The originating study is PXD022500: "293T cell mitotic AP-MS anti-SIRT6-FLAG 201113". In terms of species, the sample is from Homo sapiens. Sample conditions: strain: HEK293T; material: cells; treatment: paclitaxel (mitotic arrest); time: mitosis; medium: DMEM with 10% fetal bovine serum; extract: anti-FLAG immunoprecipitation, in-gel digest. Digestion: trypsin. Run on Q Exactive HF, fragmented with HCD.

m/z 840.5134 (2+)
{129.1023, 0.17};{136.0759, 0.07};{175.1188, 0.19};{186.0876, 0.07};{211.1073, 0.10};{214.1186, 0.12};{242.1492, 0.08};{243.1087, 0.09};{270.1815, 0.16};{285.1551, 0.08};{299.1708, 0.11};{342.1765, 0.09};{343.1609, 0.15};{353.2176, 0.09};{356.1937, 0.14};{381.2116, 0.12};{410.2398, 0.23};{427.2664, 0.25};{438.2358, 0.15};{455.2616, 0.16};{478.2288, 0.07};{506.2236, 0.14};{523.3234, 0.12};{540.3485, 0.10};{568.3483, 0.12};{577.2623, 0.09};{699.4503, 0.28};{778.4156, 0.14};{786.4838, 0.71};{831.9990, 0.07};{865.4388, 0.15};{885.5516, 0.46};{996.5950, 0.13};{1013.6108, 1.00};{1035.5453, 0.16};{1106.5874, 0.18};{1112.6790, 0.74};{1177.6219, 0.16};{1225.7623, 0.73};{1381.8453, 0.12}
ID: LGQGVLVQVSPSLVKR
Match probability: 0.99
Modifications: none
Elemental formula: C75H134N22O21
Theoretical neutral mass: 1679.0094 Da
Share of listed intensity explained: 70%
From protein: Exosome complex component RRP4 (EXOSC2, Q13868)
Position in protein: 166-181
Order taken from the database: L1-Q3, P11-K15
Annotated peaks: 1013.6108 is y9 | 1112.6790 is y10 | 1225.7623 is y11 | 786.4838 is y7 | 885.5516 is y8 | 699.4503 is y6 | 427.2664 is a5 | 175.1188 is y1 | 270.1815 is int GVL | 455.2616 is b5 | 438.2358 is b5-NH3 | 356.1937 is b4 | 1381.8453 is y13 | 568.3483 is b6 | 299.1708 is b3 | 540.3485 is a6 | 342.1765 is int GQGV | 243.1087 is int GQG | 285.1551 is int QGV | 186.0876 is int GQ | 831.9990 is prec-NH3^2